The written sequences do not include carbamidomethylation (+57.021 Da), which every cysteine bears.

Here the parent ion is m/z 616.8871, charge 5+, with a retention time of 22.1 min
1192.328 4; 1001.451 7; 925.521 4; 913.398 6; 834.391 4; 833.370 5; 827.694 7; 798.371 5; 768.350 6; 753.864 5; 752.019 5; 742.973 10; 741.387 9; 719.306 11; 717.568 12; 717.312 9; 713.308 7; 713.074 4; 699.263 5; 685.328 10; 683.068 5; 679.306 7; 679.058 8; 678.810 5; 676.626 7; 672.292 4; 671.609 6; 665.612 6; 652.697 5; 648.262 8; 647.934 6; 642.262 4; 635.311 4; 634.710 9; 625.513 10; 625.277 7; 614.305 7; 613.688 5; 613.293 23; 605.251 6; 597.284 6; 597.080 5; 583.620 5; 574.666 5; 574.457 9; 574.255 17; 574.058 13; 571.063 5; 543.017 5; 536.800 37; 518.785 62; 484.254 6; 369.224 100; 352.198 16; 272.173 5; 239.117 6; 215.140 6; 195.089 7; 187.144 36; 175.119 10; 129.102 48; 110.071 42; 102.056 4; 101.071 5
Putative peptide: TLHTEDTDHQHTASHGEEEALKEDPPR
ID confidence: 90%
PTMs: none
Theoretical neutral mass: 3079.3867 Da
Precursor error: +4.0 ppm
Matched intensity: 49%
Bonds covered: 14 of 26
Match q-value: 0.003
Protein's organism: Homo sapiens
Measured neutral mass: 3079.399 Da
Stretches of unproven order: T1-L2, T4-T7, H9-S14, G16-E19
Identified fragments:
175.119 y_1 +R
272.173 y_2 +P
369.224 y_3 +P
484.254 y_4 +D
613.293 y_5 +E
741.387 y_6 +K
925.521 y_8 +AL
685.328 y_12 2+
753.864 y_13 2+ +H
574.058 y_25 5+
215.140 b_2 +TL
352.198 b_3 +H
798.371 b_7
913.398 b_8 +D
719.306 b_19 3+
742.973 b_20 3+ +A
679.306 b_6-H2O
187.144 a_2
195.089 internal HG
101.071 immonium Q
102.056 immonium E
110.071 immonium H
574.255 y_25 5+ isotope
574.457 y_25 5+ 2nd isotope

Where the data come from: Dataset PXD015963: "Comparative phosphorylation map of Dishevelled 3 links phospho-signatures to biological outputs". The sample was obtained from Homo sapiens. FLAG-DVL3 immunoprecipitation, SDS-PAGE band excision, trypsin then chymotrypsin in-gel digestion; 1/10 analysed directly, 9/10 TiO2 phosphopeptide enriched; nanoLC C18 65 min gradient, Orbitrap Elite top10 DDA with HCD. The proteins were cleaved with trypsin. The spectra come from LTQ Orbitrap Elite, and fragmentation was by HCD.